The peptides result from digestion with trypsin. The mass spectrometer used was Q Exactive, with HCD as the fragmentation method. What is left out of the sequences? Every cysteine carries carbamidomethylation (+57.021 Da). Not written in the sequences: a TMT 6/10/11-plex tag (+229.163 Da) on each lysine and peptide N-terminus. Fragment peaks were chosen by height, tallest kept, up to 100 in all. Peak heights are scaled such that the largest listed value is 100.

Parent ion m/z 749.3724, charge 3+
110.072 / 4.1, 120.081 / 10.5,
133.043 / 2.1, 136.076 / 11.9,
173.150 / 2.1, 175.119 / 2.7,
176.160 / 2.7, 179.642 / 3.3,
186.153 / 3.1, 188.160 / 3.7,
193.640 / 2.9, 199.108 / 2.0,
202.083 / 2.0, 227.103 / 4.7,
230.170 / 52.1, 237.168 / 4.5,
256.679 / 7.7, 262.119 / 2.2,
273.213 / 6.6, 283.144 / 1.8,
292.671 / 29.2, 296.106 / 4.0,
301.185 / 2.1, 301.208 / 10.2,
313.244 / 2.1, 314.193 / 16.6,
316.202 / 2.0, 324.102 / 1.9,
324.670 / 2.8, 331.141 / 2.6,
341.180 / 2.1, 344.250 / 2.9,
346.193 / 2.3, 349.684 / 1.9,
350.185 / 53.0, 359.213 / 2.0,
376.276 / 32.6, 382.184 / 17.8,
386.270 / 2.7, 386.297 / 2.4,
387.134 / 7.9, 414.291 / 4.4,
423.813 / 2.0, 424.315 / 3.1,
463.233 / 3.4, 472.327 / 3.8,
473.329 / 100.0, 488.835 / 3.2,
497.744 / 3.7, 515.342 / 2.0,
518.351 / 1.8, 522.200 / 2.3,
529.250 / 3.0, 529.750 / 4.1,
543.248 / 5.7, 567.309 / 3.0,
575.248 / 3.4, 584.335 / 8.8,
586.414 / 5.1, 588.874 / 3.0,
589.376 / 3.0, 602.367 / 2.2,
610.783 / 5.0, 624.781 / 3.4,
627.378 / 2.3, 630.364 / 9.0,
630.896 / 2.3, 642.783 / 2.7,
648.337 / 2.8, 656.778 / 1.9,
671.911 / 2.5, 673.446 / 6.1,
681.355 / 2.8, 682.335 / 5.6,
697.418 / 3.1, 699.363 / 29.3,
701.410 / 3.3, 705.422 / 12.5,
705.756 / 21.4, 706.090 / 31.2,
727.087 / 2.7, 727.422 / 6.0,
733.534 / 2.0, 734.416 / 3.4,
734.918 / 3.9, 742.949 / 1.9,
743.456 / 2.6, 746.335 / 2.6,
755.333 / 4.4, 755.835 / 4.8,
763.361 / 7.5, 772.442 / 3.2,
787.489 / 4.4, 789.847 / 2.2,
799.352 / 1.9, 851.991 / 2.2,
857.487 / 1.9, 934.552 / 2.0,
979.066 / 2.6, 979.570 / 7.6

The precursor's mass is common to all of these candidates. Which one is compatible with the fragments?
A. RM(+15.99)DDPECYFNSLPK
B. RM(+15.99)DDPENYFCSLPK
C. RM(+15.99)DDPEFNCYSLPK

Answer: A (RM(+15.99)DDPECYFNSLPK).

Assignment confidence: confident
Assigned peaks: y1 = 376.276, y2 = 473.329, y2^2 = 237.168, y3 = 586.414, y4 = 673.446, y5 = 787.489, y6 = 934.552, b1 = 386.270, b1^2 = 193.640, b3 = 648.337, b3^2 = 324.670, b4 = 763.361, b4^2 = 382.184, b7^2 = 575.248, b8^2 = 656.778, b3-64 = 584.335, b4-64 = 699.363, b4-17 = 746.335, internal PEC = 387.134, Imm-F = 120.081, Imm-C(cam) = 133.043, Imm-Y = 136.076, tag ion = 230.170